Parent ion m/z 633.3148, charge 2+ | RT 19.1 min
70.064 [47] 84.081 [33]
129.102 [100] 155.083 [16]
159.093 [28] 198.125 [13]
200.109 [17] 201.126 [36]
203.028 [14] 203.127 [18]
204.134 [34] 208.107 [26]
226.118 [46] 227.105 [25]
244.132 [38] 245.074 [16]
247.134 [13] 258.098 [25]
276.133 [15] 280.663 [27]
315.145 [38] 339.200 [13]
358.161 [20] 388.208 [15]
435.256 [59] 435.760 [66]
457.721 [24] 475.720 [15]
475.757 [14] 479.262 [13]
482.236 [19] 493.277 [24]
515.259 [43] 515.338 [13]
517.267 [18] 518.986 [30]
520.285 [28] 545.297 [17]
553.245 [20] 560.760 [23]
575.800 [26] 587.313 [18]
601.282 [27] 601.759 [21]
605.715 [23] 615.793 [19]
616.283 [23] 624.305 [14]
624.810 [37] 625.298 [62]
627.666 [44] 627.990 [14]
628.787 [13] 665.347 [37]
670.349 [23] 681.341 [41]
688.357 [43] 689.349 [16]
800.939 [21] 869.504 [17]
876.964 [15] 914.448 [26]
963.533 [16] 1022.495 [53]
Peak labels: 204.13 is y2 | 479.26 is y4 | 665.35 is y5 | 1022.50 is y8 | 575.80 is y9²⁺ | 244.13 is b2 | 601.28 is b5 | 129.10 is y1-H2O | 226.12 is b2-H2O | 227.11 is b2-NH3 | 624.31 is parent-H2O²⁺ | 358.16 is int DEI | 84.08 is Imm-K-NH3 | 159.09 is Imm-W
Peptide call: DKDEIWQFGK
ID confidence: 99%
Modified residues: none | Elemental formula: C58H84N14O18 | Theoretical neutral mass: 1264.6088 Da | Share of listed intensity explained: 28% | Observed mass: 1264.615 Da

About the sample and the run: Cleavage enzyme: trypsin. The fragments were produced by CID.